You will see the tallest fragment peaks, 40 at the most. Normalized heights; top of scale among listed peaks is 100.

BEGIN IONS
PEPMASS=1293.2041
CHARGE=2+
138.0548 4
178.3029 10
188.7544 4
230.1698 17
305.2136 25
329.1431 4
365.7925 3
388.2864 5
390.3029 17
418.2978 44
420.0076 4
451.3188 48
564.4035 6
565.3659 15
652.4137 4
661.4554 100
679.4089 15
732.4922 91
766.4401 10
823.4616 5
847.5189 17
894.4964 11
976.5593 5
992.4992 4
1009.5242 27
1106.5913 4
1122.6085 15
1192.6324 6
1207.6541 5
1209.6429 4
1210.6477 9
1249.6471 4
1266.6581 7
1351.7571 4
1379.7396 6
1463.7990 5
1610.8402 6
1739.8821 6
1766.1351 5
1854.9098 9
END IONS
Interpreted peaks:
y1 451.32
y2 564.40
y3 661.46
y4 732.49
y5 847.52
y6 976.56
y11 1463.80
b1 418.30
b2 565.37
b3 679.41
b4 766.44
b5 823.46
b6 894.50
b7 1009.52
b8 1122.61
b9 1209.64
b10 1266.66
b11 1379.74
b7-NH3 992.50
a1 390.30
a11 1351.76
cleaved tag 305.21
Possible sequences:
1) [TMTpro]-IFNSGADLSGITEEN[Deamidated]APLK[TMTpro]: 99%
Modified residues: a TMTpro tag on the N-terminus, deamidation on N15 and a TMTpro tag on K19 | Formula: C102[13C]14H187N23[15N]4O38 | Error: +2.1 ppm | Bonds covered: 17 of 18 | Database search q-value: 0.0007 | Protein's organism: Mus musculus | Neutral mass: 2584.394 Da | Order not shown by the fragments: T12-E13

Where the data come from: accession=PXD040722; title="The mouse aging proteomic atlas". Taxon: Mus musculus. Digestion: trypsin. The experiment used Orbitrap Fusion Lumos as its mass spectrometer.